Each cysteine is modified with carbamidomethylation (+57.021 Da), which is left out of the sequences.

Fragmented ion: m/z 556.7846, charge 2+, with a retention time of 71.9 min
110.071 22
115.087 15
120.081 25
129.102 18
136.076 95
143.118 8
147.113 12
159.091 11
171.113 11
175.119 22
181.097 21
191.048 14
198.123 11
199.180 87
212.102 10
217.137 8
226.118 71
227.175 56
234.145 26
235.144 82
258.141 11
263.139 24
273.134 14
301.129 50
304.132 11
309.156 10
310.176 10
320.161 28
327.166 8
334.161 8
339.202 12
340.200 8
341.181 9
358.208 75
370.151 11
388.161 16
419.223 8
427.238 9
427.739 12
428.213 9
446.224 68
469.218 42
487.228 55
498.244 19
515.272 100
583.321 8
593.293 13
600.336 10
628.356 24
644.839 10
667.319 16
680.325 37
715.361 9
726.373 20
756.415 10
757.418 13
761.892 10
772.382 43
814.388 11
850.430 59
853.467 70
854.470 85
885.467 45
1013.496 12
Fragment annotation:
| m/z | ion |
|---|---|
| 120.081 | F immonium |
| 129.102 | y1-H2O |
| 136.076 | Y immonium |
| 147.113 | y1 |
| 234.145 | y2 |
| 235.144 | a2 |
| 263.139 | b2 |
| 320.161 | b3 |
| 428.213 | y4-H2O |
| 446.224 | y4 |
| 498.244 | y9-H2O++ |
| 593.293 | y5 |
| 680.325 | y6 |
| 850.430 | y8 |
| 1013.496 | y9 |
Proposed peptide: VYGISFPDSK (firm, 99%)
Error: -0.3 ppm | Intensity explained: 30% | Cleavages seen: 8 of 9 | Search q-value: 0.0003 | Protein: Probable threonine--tRNA ligase, cytoplasmic (A0A0F7SQQ8)
Probable second peptide in the scan: HYSVPTQPQIPGWR [z=3] - y1 175.119, b2 301.129, b3 388.161, b4 487.228, y4 515.272, y5 628.356, y6 756.415, y7 853.467

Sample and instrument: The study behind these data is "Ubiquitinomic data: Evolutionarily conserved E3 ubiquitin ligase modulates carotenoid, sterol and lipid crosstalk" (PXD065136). Sample organism: Phaffia rhodozyma. The sample: strain: CBS 6938; material: cells; time: 12 h culture; extract: K-ε-GG ubiquitin remnant peptide enrichment. Peptides were produced with trypsin as the protease. Tandem mass spectra were obtained on Q Exactive HF-X by means of HCD fragmentation.